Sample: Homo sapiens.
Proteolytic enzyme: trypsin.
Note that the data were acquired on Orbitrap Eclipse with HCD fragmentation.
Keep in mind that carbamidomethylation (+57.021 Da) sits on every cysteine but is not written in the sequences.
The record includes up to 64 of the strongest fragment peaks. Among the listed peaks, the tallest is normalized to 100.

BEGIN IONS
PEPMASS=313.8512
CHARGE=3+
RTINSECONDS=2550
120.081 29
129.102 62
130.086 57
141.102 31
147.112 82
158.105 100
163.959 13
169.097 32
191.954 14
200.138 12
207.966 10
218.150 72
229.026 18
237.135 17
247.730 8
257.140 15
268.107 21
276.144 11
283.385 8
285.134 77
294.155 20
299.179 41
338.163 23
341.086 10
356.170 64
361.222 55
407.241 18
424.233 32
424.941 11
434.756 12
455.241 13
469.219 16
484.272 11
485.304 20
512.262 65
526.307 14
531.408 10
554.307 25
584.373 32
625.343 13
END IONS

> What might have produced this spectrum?
1. AFHVGLPAK, secure

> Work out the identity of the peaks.
* 147.112 = y1+
* 218.150 = y2+
* 158.105 = y3++
* 485.304 = y5+
* 584.373 = y6+
* 361.222 = y7++
* 434.756 = y8++
* 356.170 = b3+
* 455.241 = b4+
* 512.262 = b5+
* 625.343 = b6+
* 129.102 = y1-H2O+
* 130.086 = y1-NH3+
* 200.138 = y2-H2O+
* 338.163 = b3-H2O+
* 141.102 = internal-PA-CO
* 169.097 = internal-PA
* 237.135 = internal-HV
* 257.140 = internal-FH-CO
* 285.134 = internal-FH
* 294.155 = internal-HVG
* 407.241 = internal-HVGL
* 120.081 = imm F

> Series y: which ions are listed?
y1, y2, y3, y5, y6, y7 and y8.

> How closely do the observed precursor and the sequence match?
Taking 313.8519 as the calculated m/z, the error equals -2.1 ppm.